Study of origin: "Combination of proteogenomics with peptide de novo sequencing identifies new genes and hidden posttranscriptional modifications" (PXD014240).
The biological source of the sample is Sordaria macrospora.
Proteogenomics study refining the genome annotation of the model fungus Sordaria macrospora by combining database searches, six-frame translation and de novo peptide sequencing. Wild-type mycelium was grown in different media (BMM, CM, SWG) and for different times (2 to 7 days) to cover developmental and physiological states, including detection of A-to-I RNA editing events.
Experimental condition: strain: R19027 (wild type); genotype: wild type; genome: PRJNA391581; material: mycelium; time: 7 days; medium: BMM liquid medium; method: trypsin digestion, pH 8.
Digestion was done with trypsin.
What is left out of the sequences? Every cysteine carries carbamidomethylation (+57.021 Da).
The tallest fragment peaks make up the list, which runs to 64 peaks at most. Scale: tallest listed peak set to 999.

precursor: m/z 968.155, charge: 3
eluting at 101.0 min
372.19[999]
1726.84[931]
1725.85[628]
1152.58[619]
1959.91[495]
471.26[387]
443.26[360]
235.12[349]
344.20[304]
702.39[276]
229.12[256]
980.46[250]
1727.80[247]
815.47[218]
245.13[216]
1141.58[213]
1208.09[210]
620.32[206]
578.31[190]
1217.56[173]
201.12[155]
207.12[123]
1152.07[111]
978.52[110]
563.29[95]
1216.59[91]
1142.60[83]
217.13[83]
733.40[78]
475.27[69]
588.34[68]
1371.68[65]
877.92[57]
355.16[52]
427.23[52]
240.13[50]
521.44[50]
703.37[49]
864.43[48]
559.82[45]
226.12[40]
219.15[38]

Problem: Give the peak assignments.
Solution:
372.19  b3
1726.84  y14 isotope
1725.85  y14
1959.91  y16
471.26  b4
443.26  a4
235.12  internal-PH
344.20  a3
702.39  y6
229.12  internal-VE
980.46  y16^2
815.47  y7
245.13  internal-PF
1141.58  y9
1208.09  y20-NH3^2
578.31  internal-PFVPH
201.12  internal-VE-CO
207.12  internal-PH-CO
1152.07  y19^2
978.52  y8
1216.59  y20^2
217.13  internal-PF-CO
475.27  y4
588.34  y5
1371.68  y11
355.16  b3-NH3
226.12  internal-PQ

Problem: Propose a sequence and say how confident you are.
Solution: [Gln->pyro-Glu]-QFLVEPFVPHPQETEYYININSVR
Confidence in the match: 0.99

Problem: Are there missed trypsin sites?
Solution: Zero.

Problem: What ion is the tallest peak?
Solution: Assignment for m/z 372.19: b3, i.e. the first 3 residues (QFL), charge 1+.